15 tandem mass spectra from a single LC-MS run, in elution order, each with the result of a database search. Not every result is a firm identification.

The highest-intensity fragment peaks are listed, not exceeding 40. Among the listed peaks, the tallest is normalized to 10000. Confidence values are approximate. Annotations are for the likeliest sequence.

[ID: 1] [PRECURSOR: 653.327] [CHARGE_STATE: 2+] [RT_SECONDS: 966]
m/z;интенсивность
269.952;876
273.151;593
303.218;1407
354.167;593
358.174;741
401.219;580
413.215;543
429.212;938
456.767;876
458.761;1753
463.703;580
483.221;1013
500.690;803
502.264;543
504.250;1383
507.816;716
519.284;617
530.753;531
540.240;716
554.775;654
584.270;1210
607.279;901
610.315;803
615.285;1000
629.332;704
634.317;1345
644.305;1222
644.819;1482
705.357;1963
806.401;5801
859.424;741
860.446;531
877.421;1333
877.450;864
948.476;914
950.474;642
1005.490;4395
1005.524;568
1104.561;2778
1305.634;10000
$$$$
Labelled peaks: 303.22 is y2 +KR, 519.28 is y4 +TD, 634.32 is y5 +D, 705.36 is y6 +A, 806.40 is y7 +T, 877.45 is y8 +A, 948.48 is y9 +A, 1005.49 is y10 +G, 1104.56 is y11 +V, 358.17 is b4, 429.21 is b5 +A, 401.22 is y3-NH3, 502.26 is y4-NH3, 859.42 is y8-H2O, 483.22 is b6-NH3, 584.27 is b7-NH3, 273.15 is a3, 644.82 is precursor-NH3 2+, 1305.63 is precursor
Best candidate: SNVGAATADTDKR [99%]
Elemental formula: C51H88N18O22
Intensity explained: 68%
Bond coverage: 9 of 12

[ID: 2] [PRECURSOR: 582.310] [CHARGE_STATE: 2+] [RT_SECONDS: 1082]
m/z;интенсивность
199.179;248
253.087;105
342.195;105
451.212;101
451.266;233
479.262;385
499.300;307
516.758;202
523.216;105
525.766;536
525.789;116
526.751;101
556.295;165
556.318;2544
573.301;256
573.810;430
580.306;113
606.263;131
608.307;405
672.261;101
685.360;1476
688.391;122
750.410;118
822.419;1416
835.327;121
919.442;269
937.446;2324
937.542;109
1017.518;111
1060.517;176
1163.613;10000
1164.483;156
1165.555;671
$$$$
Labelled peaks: 499.30 is y4, 556.32 is y5 +G, 685.36 is y6 +E, 822.42 is y7 +H, 937.45 is y8 +D, 525.77 is y9 2+ +I, 479.26 is b4, 608.31 is b5 +E, 919.44 is y8-H2O, 516.76 is y9-H2O 2+, 199.18 is a2, 451.27 is a4, 580.31 is a5, 573.30 is precursor-H2O 2+, 1163.61 is precursor
Best candidate: LIDHEGPQVR [99%]
Elemental formula: C50H82N16O16
Intensity explained: 87%
Bond coverage: 6 of 9

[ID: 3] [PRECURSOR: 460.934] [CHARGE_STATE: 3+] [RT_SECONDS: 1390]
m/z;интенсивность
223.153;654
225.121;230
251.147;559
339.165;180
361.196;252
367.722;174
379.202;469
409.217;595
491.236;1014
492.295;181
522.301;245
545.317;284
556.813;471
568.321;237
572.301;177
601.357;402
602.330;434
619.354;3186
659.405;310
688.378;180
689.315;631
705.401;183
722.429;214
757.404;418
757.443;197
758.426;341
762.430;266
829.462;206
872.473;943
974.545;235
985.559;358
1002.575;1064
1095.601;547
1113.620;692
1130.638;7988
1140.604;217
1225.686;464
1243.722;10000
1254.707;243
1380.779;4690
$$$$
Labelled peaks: 409.22 is y3 +YAR, 522.30 is y4 +I, 619.35 is y5 +P, 1002.58 is y8 +LNR, 1130.64 is y9 +Q, 1243.72 is y10 +L, 251.15 is b2 +HL, 379.20 is b3 +Q, 492.30 is b4 +L, 762.43 is b6 +NR, 568.32 is b9 2+ +PIY, 602.33 is y5-NH3, 758.43 is y6-NH3, 872.47 is y7-NH3, 985.56 is y8-NH3, 1113.62 is y9-NH3, 361.20 is b3-H2O, 223.15 is a2, 1380.78 is precursor
Best candidate: HLQLNRPIYAR [99%]
Elemental formula: C62H101N21O15
Intensity explained: 83%
Bond coverage: 8 of 10

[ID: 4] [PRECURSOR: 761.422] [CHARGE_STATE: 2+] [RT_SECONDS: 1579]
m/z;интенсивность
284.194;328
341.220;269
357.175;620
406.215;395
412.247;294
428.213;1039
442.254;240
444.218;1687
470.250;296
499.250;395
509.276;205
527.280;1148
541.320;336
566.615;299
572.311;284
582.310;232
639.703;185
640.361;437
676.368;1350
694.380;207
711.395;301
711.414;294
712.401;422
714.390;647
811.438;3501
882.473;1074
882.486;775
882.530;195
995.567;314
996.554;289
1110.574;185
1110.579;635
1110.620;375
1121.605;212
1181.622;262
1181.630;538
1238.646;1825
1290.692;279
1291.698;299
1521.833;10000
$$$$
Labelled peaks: 444.22 is y4, 572.31 is y5 +K, 714.39 is y7 +AA, 811.44 is y8 +P, 406.22 is y8 2+, 882.47 is y9 +A, 995.57 is y10 +L, 1110.58 is y11 +D, 1181.63 is y12 +A, 1238.65 is y13 +G, 676.37 is y14 2+ +I, 284.19 is b3 +AVI, 341.22 is b4 +G, 412.25 is b5 +A, 527.28 is b6 +D, 640.36 is b7 +L, 711.40 is b8 +A, 1290.69 is b14, 582.31 is y12-H2O 2+, 509.28 is b6-H2O, 1521.83 is precursor, 357.18 is internal IGAD, 1291.70 is b14 isotope
Best candidate: AVIGADLAPAAKPDGR [99%]
Elemental formula: C66H112N20O21
Intensity explained: 82%
Bond coverage: 11 of 15

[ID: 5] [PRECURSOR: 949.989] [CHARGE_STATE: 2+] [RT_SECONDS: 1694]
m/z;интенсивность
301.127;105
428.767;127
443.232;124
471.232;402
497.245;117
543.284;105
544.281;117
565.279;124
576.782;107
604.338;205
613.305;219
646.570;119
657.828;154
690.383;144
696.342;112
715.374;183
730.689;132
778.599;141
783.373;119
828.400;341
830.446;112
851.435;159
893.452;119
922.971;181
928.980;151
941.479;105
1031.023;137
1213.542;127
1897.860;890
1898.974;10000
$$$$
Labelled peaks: 604.34 is y6, 893.45 is y18 2+, 471.23 is b4, 613.31 is b6 +AA, 828.40 is b8 +TN, 696.34 is b7-H2O, 941.48 is precursor-NH3 2+, 1898.97 is precursor
Best candidate: IGYHAATNPAIADASGLTR [90%]
Elemental formula: C82H131N25O27
Intensity explained: 76%
Bond coverage: 5 of 18

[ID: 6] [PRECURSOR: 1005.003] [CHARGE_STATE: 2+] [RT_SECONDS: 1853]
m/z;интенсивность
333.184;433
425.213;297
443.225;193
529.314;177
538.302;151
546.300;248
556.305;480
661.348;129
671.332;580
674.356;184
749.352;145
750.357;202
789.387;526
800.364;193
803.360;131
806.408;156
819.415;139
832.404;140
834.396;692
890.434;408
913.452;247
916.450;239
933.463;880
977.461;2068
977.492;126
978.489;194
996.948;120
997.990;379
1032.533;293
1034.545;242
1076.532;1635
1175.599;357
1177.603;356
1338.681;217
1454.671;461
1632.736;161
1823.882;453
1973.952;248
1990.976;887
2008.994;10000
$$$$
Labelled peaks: 333.18 is y3 +ASR, 546.30 is y5 +NV, 674.36 is y6 +Q, 789.39 is y7 +N[Deamidated], 890.43 is y8 +T, 977.46 is y9 +S, 1076.53 is y10 +V, 1175.60 is y11 +V, 1338.68 is y12 +Y, 443.23 is b5, 556.31 is b6 +I, 671.33 is b7 +D, 834.40 is b8 +Y, 933.46 is b9 +V, 1032.53 is b10 +V, 425.21 is b5-H2O, 538.30 is b6-H2O, 916.45 is b9-NH3, 2008.99 is precursor
Best candidate: LANGSIDYVVSTN[Deamidated]QNVASR [90%]; LANGSIDYVVSTNQ[Deamidated]NVASR [5%]
Elemental formula: C84H137N25O32
Intensity explained: 79%
Bond coverage: 11 of 18

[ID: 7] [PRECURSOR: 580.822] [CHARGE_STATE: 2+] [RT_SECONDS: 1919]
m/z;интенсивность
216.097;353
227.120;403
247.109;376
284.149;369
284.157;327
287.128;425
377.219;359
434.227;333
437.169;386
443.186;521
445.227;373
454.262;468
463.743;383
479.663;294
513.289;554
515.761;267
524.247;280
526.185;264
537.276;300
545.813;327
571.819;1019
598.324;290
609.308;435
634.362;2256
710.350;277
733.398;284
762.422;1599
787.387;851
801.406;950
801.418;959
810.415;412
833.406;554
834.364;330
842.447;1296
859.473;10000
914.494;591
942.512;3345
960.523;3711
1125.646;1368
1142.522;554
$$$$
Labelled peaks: 634.36 is y6, 762.42 is y7 +Q, 859.47 is y8 +P, 960.52 is y9 +T, 598.32 is b6, 842.45 is y8-NH3, 942.51 is y9-H2O, 284.16 is b3-H2O, 571.82 is precursor-H2O 2+
Best candidate: VTTPQAFAGLR [99%]
Elemental formula: C52H85N15O15
Intensity explained: 62%
Bond coverage: 5 of 10

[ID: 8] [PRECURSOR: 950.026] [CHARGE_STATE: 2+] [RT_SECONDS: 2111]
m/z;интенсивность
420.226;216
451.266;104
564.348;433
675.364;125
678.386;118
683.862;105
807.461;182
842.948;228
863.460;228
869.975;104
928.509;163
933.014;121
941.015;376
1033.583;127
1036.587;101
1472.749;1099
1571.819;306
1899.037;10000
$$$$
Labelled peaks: 420.23 is y4, 863.46 is y9, 1033.58 is y11 +GI, 1472.75 is y16, 1571.82 is y17 +V, 842.95 is y18 2+ +L, 564.35 is b5, 678.39 is b7 +GG, 1036.59 is b11, 683.86 is b15 2+, 941.02 is precursor-H2O 2+, 1899.04 is precursor
Best candidate: TLLVHGGTSGIGTTAIAMAK [90%]
Elemental formula: C82H143N23O26S
Intensity explained: 94%
Bond coverage: 9 of 19

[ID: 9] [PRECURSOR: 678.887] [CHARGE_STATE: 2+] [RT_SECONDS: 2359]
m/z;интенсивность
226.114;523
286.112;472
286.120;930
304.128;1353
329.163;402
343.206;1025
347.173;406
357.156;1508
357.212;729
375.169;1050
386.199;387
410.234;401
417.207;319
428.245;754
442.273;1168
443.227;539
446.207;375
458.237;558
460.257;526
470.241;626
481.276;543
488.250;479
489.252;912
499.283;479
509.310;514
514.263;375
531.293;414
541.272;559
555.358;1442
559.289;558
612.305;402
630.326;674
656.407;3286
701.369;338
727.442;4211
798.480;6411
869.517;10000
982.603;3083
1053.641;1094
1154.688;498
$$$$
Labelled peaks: 343.21 is y3 +APR, 442.27 is y4 +V, 555.36 is y5 +I, 656.41 is y6 +T, 727.44 is y7 +A, 798.48 is y8 +A, 869.52 is y9 +A, 982.60 is y10 +L, 1053.64 is y11 +A, 1154.69 is y12 +T, 304.13 is b3 +MAT, 375.17 is b4 +A, 488.25 is b5 +L, 559.29 is b6 +A, 630.33 is b7 +A, 701.37 is b8 +A, 286.12 is b3-H2O, 357.16 is b4-H2O, 470.24 is b5-H2O, 541.27 is b6-H2O, 612.31 is b7-H2O, 347.17 is a4, 460.26 is a5, 531.29 is a6, 357.21 is internal ATAL
Best candidate: MATALAAATIVAPR [99%]
Elemental formula: C59H105N17O17S
Intensity explained: 85%
Bond coverage: 10 of 13

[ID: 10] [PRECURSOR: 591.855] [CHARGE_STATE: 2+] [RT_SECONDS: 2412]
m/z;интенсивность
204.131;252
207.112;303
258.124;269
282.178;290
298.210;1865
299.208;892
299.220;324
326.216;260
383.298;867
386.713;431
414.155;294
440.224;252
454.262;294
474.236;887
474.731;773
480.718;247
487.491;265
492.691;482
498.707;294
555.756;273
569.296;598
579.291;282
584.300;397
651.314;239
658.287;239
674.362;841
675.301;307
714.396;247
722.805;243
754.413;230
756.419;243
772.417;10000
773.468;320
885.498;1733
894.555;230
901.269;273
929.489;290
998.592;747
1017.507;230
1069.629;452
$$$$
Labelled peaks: 204.13 is y2 +GK, 772.42 is y8, 386.71 is y8 2+, 885.50 is y9 +L, 998.59 is y10 +L, 1069.63 is y11 +A, 298.21 is b3 +LAL, 754.41 is y8-H2O
Best candidate: LALLPSGVVQ[Deamidated]GK [80%]

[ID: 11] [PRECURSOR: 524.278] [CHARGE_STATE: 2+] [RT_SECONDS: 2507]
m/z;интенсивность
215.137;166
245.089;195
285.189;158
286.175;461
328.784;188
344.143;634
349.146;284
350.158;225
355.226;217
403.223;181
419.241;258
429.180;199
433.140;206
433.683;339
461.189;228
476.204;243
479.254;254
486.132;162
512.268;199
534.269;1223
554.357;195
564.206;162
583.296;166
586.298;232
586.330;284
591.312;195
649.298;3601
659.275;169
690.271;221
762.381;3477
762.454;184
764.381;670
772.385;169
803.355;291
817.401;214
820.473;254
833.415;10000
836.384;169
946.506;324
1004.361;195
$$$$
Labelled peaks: 419.24 is y3 +MLR, 534.27 is y4 +D, 649.30 is y5 +D, 762.38 is y6 +L, 833.42 is y7 +A, 946.51 is y8 +L, 215.14 is b2 +TL, 286.18 is b3 +A, 344.14 is internal LDD
Best candidate: TLALDDMLR [99%]
Elemental formula: C44H78N12O15S
Intensity explained: 74%
Bond coverage: 6 of 8

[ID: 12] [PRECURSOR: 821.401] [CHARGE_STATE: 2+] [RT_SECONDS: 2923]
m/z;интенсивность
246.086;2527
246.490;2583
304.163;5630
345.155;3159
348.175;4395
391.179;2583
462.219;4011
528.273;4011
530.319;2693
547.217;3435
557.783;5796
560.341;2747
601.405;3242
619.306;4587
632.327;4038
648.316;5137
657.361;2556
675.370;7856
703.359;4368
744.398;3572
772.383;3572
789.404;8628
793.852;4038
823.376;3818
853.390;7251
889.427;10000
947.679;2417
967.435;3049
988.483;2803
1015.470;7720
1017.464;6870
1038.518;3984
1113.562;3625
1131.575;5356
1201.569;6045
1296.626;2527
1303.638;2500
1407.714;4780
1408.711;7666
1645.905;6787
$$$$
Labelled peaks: 348.18 is y3 +LSE, 853.39 is y8, 967.44 is y9 +N, 560.34 is b5, 675.37 is b6 +D, 789.40 is b7 +N, 1131.58 is b11, 1407.71 is b13 +YL, 657.36 is b6-H2O, 772.38 is b7-NH3, 1113.56 is b11-H2O, 619.31 is internal PSTGYL, 1408.71 is b13 isotope
Best candidate: IGLLYDNPSTGYLSE [90%]
Elemental formula: C74H112N16O26
Intensity explained: 36%
Bond coverage: 6 of 14

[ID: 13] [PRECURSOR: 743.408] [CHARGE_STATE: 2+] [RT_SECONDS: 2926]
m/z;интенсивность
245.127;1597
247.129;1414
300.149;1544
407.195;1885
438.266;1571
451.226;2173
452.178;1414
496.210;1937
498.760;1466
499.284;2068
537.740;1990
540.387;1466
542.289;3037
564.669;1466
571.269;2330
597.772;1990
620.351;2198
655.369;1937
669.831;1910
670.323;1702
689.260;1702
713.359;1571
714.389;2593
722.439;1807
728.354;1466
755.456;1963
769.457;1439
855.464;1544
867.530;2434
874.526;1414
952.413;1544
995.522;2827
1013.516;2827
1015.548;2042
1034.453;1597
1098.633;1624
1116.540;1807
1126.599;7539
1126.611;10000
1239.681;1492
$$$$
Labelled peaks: 247.13 is y2 +VE, 1013.52 is b11, 1126.61 is b12 +L, 1239.68 is b13 +I, 995.52 is b11-H2O
Best candidate: VGDTVAAGQTLLIVE [60%]

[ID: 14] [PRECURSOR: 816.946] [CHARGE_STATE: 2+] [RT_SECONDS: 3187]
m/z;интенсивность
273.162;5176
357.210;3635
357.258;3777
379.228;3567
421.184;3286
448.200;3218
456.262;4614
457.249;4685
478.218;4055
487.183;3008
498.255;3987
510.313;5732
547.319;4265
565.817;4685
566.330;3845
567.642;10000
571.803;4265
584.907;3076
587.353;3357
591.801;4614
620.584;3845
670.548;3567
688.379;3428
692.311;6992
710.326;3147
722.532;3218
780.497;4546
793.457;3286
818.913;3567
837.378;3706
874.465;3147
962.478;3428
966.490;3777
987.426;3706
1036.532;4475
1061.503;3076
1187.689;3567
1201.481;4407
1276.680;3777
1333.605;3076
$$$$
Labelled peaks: 448.20 is y5, 710.33 is y7 +YV, 1276.68 is y13, 357.21 is b4
Best candidate: ITAAPLVLGSYVAAGTE [40%]

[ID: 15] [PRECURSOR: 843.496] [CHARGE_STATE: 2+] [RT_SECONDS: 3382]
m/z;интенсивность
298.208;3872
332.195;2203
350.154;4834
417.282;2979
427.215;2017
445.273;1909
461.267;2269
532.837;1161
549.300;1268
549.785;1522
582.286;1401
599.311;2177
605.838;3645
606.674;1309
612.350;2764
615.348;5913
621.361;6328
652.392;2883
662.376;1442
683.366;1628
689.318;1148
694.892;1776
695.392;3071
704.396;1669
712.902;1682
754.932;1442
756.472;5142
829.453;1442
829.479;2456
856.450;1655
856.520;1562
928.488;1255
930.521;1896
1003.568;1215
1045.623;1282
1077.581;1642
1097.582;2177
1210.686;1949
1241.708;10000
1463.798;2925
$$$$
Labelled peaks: 461.27 is y5, 615.35 is y7 +PG, 829.48 is y9 +LT, 930.52 is y10 +T, 1241.71 is y13 +PTL, 621.36 is y13 2+, 694.89 is y14 2+ +F, 298.21 is b3 +LAL, 445.27 is b4 +F, 756.47 is b7 +PTL, 612.35 is y13-H2O 2+, 332.20 is internal ALF
Best candidate: LALFPTLTLTPGGGISK [85%]
Elemental formula: C79H132N18O22
Intensity explained: 46%
Bond coverage: 6 of 16

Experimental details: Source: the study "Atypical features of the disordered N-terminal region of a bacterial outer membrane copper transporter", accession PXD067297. Sample species: Caulobacter vibrioides NA1000. Experimental condition: strain: NA1000; medium: PYE. Digestion: trypsin. Which instrument? timsTOF Pro.